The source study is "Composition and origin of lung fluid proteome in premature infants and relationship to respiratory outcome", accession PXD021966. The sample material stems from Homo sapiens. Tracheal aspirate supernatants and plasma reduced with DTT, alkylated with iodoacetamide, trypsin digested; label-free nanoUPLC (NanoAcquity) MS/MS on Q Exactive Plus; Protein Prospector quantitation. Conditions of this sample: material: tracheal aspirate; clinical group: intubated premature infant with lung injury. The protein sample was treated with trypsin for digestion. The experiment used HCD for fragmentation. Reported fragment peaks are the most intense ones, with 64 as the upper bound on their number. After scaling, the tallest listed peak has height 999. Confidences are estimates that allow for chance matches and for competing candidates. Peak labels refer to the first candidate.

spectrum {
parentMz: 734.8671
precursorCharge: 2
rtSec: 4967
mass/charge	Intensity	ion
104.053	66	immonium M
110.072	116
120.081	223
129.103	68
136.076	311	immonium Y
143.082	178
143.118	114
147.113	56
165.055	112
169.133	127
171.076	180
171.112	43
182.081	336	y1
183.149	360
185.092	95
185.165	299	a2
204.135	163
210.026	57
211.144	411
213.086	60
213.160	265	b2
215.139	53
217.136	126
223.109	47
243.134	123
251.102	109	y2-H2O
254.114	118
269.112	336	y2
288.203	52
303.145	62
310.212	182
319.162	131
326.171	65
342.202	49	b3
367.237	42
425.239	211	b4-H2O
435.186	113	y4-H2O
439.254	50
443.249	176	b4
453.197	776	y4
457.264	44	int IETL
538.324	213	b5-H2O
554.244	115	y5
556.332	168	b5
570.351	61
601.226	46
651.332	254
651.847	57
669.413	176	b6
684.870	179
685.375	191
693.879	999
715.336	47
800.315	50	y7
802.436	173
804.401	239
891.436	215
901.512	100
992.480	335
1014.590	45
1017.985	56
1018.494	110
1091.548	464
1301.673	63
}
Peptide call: VIETLLMDTPSSY
Assignment confidence: 99%
Runners-up: n/a
Modified residues: none | Error: +2.0 ppm | Matched intensity: 35% | Cleavages seen: 9 of 12 | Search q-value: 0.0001 | Cleavage: one end was not made by the enzyme | Residues whose order the peaks leave open: V1-I2, M7-D8, P10-S11